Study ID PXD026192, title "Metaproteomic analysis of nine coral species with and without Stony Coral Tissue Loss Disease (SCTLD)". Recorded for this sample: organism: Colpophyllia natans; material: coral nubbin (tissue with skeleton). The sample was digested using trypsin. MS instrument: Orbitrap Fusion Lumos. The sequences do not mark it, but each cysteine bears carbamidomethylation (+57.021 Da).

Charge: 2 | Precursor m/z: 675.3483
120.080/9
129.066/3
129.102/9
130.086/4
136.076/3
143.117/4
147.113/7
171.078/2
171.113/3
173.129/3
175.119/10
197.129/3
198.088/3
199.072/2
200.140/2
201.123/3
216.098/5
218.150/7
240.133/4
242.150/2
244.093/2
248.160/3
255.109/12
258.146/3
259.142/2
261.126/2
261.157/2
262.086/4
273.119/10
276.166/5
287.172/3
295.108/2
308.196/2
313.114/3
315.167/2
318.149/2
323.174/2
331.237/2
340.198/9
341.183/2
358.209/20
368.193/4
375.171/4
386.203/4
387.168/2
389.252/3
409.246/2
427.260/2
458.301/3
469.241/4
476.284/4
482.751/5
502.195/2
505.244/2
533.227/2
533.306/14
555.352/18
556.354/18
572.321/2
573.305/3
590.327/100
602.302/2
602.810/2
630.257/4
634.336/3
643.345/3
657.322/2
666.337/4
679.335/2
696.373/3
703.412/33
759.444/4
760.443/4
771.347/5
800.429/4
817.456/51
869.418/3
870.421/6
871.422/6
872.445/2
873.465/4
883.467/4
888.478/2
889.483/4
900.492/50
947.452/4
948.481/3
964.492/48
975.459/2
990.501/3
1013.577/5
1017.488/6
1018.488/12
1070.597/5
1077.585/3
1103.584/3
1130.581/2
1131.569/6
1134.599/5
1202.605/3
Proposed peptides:
#1 SGSGIMNLGGSLTR, probability 0.80
Annotated peaks: 175.119 [y1], 240.133 [int(SGI-18)], 258.146 [int(SGI)], 259.142 [y2-17], 276.166 [y2], 315.167 [int(GSGI)], 389.252 [y3], 476.284 [y4], 533.306 [y5], 572.321 [y6-18], 573.305 [y6-17], 590.327 [y6], 630.257 [b7-17], 666.337 [parent-18^2], 703.412 [y7], 800.429 [y8-17], 817.456 [y8]